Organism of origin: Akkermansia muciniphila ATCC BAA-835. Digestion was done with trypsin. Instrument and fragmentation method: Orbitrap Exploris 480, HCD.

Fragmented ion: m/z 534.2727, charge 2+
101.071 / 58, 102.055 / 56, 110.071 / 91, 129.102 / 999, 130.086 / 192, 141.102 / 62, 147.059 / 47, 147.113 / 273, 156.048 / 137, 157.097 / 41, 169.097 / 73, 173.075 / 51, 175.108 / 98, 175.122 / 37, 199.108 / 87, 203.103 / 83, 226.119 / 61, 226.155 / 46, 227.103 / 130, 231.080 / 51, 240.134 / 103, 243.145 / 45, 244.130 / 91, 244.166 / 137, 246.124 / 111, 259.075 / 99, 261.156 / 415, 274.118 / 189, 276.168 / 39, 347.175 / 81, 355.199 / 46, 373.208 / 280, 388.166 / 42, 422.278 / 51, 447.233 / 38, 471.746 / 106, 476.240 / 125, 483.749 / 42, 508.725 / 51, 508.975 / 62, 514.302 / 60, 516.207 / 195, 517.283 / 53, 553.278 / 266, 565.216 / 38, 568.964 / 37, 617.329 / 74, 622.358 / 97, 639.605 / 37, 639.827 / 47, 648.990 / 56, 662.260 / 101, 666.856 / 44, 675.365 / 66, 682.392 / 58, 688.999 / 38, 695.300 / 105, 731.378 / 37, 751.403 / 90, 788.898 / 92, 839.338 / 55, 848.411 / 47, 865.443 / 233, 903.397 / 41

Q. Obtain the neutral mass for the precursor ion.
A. It is 1066.531 Da, since (m/z − 1.00728) × 2 gives that value.

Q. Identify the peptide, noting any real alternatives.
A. TTNEAEFKK [99%]

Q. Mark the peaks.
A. y1 (147.11), y3 (422.28), y4++ (276.17), y5 (622.36), y6 (751.40), y7 (865.44), y8++ (483.75), b2 (203.10), y1-H2O (129.10), y1-NH3 (130.09), y7-NH3 (848.41), a2 (175.11), E immonium (102.06)

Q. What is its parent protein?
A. P-type Ca(2+) transporter (Amuc_0218, B2UMB2), residues 174 to 182.